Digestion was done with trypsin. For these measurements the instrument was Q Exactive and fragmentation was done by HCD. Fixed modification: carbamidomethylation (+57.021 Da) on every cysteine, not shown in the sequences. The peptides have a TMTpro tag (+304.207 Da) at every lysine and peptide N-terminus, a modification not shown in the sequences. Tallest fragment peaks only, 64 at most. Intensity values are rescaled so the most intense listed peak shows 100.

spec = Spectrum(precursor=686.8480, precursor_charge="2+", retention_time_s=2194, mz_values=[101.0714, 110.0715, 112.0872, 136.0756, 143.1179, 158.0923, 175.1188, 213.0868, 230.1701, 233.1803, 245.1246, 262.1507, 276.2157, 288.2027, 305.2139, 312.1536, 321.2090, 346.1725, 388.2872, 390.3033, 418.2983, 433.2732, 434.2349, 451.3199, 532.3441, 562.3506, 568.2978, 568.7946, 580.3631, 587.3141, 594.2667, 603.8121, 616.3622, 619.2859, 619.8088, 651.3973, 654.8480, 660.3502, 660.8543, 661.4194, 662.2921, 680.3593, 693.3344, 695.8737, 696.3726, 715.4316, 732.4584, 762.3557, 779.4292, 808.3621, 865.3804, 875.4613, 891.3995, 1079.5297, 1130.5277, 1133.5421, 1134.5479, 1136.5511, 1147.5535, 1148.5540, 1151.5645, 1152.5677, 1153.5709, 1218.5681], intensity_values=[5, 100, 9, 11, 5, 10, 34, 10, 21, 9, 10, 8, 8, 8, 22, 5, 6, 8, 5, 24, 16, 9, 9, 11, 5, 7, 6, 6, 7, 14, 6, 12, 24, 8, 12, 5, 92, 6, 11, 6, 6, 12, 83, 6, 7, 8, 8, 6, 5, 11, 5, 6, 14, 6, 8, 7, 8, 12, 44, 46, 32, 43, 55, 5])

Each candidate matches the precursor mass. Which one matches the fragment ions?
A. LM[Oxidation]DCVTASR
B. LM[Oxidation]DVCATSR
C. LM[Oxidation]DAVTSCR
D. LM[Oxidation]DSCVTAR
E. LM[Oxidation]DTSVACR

Answer: B

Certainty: 0.99
Fragment assignments: 654.8480 (precursor-CH4SO^2) | 693.3344 (y6) | 175.1188 (y1) | 390.3033 (a1) | 616.3622 (b3-CH4SO) | 305.2139 (tag ion) | 418.2983 (b1) | 891.3995 (y8-CH4SO) | 680.3593 (b3) | 808.3621 (y7) | 245.1246 (y2-NH3) | 158.0923 (y1-NH3) | 112.0872 (imm R-NH3) | 434.2349 (y4) | 715.4316 (b4-CH4SO) | 346.1725 (y3-NH3) | 262.1507 (y2) | 875.4613 (b5-CH4SO) | 594.2667 (y5) | 779.4292 (b4)